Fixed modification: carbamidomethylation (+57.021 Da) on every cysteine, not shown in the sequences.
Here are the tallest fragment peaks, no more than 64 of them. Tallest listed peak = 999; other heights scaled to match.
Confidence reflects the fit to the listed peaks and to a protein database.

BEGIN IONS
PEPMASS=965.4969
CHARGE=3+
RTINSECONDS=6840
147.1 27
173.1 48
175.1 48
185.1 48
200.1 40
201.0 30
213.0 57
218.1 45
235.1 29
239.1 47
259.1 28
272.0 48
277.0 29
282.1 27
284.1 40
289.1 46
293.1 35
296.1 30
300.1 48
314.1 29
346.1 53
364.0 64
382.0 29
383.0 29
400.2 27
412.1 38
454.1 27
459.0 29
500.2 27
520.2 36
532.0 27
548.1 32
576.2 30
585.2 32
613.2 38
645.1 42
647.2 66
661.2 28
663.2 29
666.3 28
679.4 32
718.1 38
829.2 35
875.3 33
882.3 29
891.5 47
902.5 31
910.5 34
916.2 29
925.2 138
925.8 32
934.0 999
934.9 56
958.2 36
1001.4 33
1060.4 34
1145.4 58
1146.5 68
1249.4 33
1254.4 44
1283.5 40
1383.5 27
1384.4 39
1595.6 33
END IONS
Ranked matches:
  LSM(+31.99)ESVLVTVTATM(+15.99)THGSALVAAGTEAAK | 0.85
Mods: dioxidation on M3 and oxidation on M14; Monoisotopic mass: 2893.4413 Da; Error: +9.5 ppm; Cleavages seen: 12 of 28; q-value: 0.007
Peak annotations:
  147.1 y1
  173.1 a2
  200.1 y2-H2O
  218.1 y2
  289.1 y3
  346.1 b3-H2O
  364.0 b3
  576.2 y6
  647.2 y7
  661.2 b6-H2O
  679.4 b6
  875.3 b16++
  891.5 b8
  902.5 y19++
  1001.4 y11
  1145.4 y13
  1383.5 y15

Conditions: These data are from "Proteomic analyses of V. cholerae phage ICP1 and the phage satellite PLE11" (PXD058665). The study's record names Vibrio cholerae O1 biovar El Tor str. N16961 and Vibrio phage ICP1_2006_E. The study asks whether the phage satellite PLE11 builds hybrid tails from its own and ICP1 phage tail proteins. Purified virions from ICP1 infection of PLE-negative Vibrio cholerae (ICP1 virions) and of PLE11-positive V. cholerae (PLE11 virions) were analysed by gel-based proteomics to find their structural protein composition. Experimental condition: strain: ICP1_2006_Dha_E deltaCRISPR deltacas2-3; material: purified ICP1 virions; genotype: PLE-negative host; treatment: infection with ICP1_2006_Dha_E deltaCRISPR deltacas2-3 at MOI 2.5. The protein sample was treated with trypsin for digestion. Fragmentation by HCD; spectra measured on Orbitrap Fusion Lumos. The fragment scans are low resolution (about ±0.5 m/z).